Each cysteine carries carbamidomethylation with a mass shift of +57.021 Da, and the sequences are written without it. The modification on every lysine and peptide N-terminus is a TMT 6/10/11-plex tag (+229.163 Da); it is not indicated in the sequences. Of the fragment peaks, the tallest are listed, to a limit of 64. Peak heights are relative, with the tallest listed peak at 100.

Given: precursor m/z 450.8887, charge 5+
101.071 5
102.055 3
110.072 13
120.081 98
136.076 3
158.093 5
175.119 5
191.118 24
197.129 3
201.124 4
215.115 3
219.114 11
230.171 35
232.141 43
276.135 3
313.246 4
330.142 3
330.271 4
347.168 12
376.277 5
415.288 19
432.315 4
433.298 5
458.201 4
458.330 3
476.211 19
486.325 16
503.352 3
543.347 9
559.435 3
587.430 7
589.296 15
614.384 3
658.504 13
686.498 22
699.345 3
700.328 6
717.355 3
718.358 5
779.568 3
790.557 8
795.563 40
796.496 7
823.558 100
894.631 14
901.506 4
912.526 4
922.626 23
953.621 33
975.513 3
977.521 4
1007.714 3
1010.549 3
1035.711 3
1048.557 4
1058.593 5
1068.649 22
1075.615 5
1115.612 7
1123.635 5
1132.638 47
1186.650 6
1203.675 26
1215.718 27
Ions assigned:
ion	m/z
y1	376.277
y2	433.298
y3	790.557
y4	953.621
y5	1068.649
y6	1215.718
b1	587.430
b2	686.498
b3	823.558
b4	922.626
b5	1035.711
y2-H2O	415.288
a1	559.435
a2	658.504
a3	795.563
a4	894.631
a5	1007.714
imm H	110.072
imm F	120.081
imm Y	136.076
tag ion	230.171
Best candidate: KVHVIFN(+0.98)YKGK
Match confidence: high
Modifications: deamidation on N7
Elemental formula: C96[13C]16H180N20[15N]4O23
Calculated mass: 2249.4071 Da
Precursor error: -0.0 ppm
Explained intensity: 58%
Cleavages seen: 10 of 10
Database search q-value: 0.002
Protein's organism: Homo sapiens
Stretches of unproven order: none

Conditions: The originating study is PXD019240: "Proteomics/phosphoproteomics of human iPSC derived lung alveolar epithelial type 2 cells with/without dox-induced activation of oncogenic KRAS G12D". In terms of species, the sample is from Homo sapiens. Conditions of this sample: strain: iPSC line with NKX2-1 GFP and SFTPC tdTomato reporters; material: iPSC-derived alveolar epithelial type 2 cells; genotype: doxycycline-inducible KRAS G12D in AAVS1; extract: whole proteome; tmt mix: doxycycline vs vehicle. Protease: trypsin. Instrument = Q Exactive HF-X. Charge deconvolution was applied to those fragments whose charge was readable.